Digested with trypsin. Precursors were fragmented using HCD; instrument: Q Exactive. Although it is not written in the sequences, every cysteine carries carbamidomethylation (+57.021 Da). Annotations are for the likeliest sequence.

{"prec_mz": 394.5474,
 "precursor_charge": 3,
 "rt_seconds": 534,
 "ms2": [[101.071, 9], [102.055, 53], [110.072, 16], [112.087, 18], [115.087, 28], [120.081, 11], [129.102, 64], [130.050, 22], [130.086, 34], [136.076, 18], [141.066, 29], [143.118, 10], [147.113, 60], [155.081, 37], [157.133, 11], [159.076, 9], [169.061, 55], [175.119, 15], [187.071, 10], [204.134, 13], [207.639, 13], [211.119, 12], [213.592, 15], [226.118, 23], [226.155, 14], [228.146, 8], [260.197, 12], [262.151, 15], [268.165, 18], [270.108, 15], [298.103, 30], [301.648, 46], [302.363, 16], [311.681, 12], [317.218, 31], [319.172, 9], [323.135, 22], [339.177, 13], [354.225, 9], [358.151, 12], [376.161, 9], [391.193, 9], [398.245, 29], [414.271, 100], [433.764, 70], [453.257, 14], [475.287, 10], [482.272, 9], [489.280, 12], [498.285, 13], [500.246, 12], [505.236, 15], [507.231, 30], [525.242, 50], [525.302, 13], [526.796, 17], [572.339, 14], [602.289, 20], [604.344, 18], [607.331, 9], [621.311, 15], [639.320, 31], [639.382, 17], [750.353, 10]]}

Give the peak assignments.
147.11 = y1, 260.20 = y2, 317.22 = y3, 414.27 = y4, 207.64 = y4 2+, 639.38 = y6, 398.25 = y7 2+, 433.76 = y8 2+, 498.29 = y9 2+, 526.80 = y10 2+, 187.07 = b2, 129.10 = y1-H2O, 130.09 = y1-NH3, 525.30 = y5-NH3, 311.68 = y6-NH3 2+, 489.28 = y9-H2O 2+, 169.06 = b2-H2O, 298.10 = b3-H2O, 525.24 = b5-H2O, 750.35 = b7-H2O, 102.06 = a1, 159.08 = a2, 155.08 = int(PG), 226.12 = int(PQ), 228.15 = int(AR), 268.17 = int(PGI), 453.26 = int(ARPQ), 101.07 = immonium Q, 112.09 = immonium R-NH3

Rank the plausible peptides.
EGEARPQPGIK
Certainty: 0.99
Could also be: none